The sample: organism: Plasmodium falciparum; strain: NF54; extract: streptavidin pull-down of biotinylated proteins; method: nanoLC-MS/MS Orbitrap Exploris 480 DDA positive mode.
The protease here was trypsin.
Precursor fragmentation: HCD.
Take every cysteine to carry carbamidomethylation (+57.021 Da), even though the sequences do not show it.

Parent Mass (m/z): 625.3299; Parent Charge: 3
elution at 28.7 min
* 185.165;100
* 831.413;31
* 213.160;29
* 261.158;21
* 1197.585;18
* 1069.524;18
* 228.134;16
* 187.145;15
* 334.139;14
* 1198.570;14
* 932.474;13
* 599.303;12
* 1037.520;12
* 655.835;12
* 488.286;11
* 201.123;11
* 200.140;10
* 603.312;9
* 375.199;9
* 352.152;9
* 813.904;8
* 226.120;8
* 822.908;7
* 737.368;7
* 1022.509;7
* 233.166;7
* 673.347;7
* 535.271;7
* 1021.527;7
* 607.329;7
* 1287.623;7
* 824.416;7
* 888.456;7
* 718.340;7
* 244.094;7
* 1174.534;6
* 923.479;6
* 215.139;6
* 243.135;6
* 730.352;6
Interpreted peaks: a2 = 185.165, int(TI-CO) = 187.145, int(LN-CO) = 200.140, int(LS) = 201.123, b2 = 213.160, int(TI) = 215.139, int(LN) = 228.134, y2 = 261.158, int(STY-H2O) = 334.139, int(STY) = 352.152, y3 = 375.199, y4 = 488.286, y9 2+ = 535.271, y11 2+ = 599.303, y5 = 603.312, y12 2+ = 655.835, y6 = 718.340, y13 2+ = 737.368, y15-NH3 2+ = 822.908, y7 = 831.413, y8 = 932.474, y9 = 1069.524, y11 = 1197.585
Rank 1: VLSTYLGAHTIDDLNNK (almost certain)
Mods: none
Calculated monoisotopic mass: 1872.9581 Da
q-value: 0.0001
Precursor neutral mass: 1872.968 Da